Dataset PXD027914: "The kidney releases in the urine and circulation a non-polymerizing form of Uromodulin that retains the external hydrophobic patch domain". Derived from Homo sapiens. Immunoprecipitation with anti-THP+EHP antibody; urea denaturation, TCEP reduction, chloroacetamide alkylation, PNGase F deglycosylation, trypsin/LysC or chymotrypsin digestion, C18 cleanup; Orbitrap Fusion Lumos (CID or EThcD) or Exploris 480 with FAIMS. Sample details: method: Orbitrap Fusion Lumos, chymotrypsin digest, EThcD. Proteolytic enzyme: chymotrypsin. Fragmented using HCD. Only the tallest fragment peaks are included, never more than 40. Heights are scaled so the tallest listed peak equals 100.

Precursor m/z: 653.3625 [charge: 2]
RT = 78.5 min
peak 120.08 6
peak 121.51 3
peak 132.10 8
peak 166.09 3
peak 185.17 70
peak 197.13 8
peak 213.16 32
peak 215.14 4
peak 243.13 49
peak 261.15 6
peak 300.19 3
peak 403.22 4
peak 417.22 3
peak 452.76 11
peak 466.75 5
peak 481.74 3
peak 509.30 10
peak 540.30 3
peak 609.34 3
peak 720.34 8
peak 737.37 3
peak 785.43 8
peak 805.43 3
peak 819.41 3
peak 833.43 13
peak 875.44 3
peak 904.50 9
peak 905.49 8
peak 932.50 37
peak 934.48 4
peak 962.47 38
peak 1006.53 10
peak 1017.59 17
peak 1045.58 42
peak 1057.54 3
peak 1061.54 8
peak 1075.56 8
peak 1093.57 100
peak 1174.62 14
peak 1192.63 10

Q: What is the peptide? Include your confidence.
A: IVSTGRGNFLEL, probability 0.99

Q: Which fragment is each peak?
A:
132.10 y1
261.15 y2
905.49 y8
1006.53 y9
1093.57 y10
1192.63 y11
213.16 b2
300.19 b3
785.43 b8
932.50 b9
466.75 b9²⁺
1045.58 b10
1174.62 b11
243.13 y2-H2O
1075.56 y10-H2O
185.17 a2
904.50 a9
1017.59 a10
120.08 imm. F

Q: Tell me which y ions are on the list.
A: y1, y2, y8, y9, y10 and y11.

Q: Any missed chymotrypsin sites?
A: missed=2; after F9 and L10.

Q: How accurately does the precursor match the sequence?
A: Theory gives m/z 653.3617; the error is then +1.2 ppm.

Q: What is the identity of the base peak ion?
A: The peak at m/z 1093.57 belongs to y10, i.e. the last 10 residues (STGRGNFLEL), charge 1+.